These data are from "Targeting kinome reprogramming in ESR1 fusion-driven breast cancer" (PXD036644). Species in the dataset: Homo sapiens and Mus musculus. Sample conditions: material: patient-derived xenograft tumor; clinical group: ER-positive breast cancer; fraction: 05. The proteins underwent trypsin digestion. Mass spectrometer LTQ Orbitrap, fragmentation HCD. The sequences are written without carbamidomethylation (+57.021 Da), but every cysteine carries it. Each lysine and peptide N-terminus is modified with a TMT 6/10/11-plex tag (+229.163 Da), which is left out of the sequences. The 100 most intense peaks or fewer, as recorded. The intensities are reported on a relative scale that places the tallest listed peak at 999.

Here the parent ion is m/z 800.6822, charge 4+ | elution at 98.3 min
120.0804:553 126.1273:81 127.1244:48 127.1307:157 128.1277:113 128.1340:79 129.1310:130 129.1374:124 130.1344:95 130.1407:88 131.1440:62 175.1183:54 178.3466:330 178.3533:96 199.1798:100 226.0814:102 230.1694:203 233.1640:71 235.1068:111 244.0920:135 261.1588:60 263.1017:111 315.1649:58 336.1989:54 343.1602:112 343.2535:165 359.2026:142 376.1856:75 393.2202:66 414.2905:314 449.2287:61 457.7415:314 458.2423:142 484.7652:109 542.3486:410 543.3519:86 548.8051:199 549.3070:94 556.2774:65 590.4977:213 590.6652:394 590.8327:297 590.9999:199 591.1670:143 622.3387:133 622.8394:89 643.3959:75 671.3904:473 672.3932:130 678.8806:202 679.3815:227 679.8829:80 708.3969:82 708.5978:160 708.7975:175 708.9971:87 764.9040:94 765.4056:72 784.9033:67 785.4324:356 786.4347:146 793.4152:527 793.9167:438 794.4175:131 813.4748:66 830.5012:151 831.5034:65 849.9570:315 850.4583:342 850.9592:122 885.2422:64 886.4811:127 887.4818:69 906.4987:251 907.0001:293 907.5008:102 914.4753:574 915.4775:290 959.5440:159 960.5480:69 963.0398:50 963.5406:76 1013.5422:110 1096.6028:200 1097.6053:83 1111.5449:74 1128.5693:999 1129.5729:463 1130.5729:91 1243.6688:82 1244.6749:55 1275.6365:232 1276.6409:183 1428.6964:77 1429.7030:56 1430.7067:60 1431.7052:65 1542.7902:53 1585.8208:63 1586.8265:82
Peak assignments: 175.1183 y1, 359.2026 y3, 830.5012 y5, 959.5440 y6, 1096.6028 y7, 548.8051 y7++, 1243.6688 y8, 622.3387 y8++, 678.8806 y9++, 764.9040 y11++, 1585.8208 y12, 793.4152 y12++, 849.9570 y13++, 906.4987 y14++, 963.0398 y15++, 343.2535 b1, 414.2905 b2, 542.3486 b3, 671.3904 b4, 785.4324 b5, 914.4753 b6, 1013.5422 b7, 1128.5693 b8, 1275.6365 b9, 813.4748 y5-NH3, 784.9033 y12-NH3++, 1111.5449 b8-NH3, 643.3959 a4, 886.4811 a6, 226.0814 internal EN-H2O, 233.1640 internal FI-CO, 235.1068 internal DF-CO, 244.0920 internal EN, 261.1588 internal FI, 263.1017 internal DF, 343.1602 internal NEV, 376.1856 internal DFI, 120.0804 imm. F, 230.1694 cleaved tag, 126.1273 reporter, 127.1244 reporter, 127.1307 reporter, 128.1277 reporter, 128.1340 reporter, 129.1310 reporter, 129.1374 reporter, 130.1344 reporter, 130.1407 reporter, 131.1440 reporter, 543.3519 b3 iso1, 549.3070 y7++ iso1, 622.8394 y8++ iso1, 672.3932 b4 iso1, 679.3815 y9++ iso1, 679.8829 y9++ iso2, 765.4056 y11++ iso1, 786.4347 b5 iso1, 793.9167 y12++ iso1, 794.4175 y12++ iso2, 831.5034 y5 iso1, 850.4583 y13++ iso1, 850.9592 y13++ iso2, 887.4818 a6 iso1, 907.0001 y14++ iso1, 907.5008 y14++ iso2, 915.4775 b6 iso1, 960.5480 y6 iso1, 963.5406 y15++ iso1, 1097.6053 y7 iso1, 1129.5729 b8 iso1, 1130.5729 b8 iso2, 1244.6749 y8 iso1, 1276.6409 b9 iso1, 1586.8265 y12 iso1
Proposed sequence: LAQENEVDFILLGGDLFHENKPSR
Confidence in the match: very strong
Chemical formula: C138[13C]8H229N35[15N]2O43 | Intensity explained: 79% | Cleavages seen: 20 of 23 | Species: Homo sapiens | Precursor neutral mass: 3198.700 Da | Order not fixed by the main ion series: G14-D15, N20-K21, P22-S23